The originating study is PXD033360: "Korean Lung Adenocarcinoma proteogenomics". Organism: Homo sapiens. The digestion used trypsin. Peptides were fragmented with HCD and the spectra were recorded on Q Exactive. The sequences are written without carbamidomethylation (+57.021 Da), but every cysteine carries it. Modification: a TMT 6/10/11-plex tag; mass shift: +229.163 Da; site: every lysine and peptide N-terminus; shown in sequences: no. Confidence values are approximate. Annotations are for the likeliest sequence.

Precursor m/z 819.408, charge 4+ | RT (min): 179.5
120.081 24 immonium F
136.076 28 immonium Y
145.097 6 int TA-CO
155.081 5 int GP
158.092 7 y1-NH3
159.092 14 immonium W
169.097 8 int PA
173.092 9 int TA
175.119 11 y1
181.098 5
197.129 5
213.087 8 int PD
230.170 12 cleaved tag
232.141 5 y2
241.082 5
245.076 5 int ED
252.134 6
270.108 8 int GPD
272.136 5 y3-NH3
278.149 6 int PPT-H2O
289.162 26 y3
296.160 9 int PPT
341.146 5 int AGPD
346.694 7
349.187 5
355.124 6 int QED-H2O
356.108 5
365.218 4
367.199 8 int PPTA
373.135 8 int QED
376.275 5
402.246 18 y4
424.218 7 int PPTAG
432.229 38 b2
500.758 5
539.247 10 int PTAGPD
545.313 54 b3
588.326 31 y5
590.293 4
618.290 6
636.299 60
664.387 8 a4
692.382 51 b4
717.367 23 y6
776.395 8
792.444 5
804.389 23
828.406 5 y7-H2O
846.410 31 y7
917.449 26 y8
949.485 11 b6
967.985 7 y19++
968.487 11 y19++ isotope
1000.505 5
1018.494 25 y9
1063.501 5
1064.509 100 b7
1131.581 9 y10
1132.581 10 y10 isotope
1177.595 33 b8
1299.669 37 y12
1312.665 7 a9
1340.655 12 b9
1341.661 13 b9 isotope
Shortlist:
1. SDLFQEDLYPPTAGPDPALTAEEWLGGR, probability 99%
Elemental formula: C145[13C]4H221N34[15N]O48 | Calculated mass: 3273.6033 Da | Explained intensity: 83% | Backbone bonds with an ion: 18 of 27 | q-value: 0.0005 | From protein: Coronin-1A (CORO1A, P31146) | Location: 356-383 | Species: Homo sapiens | Precursor neutral mass: 3273.603 Da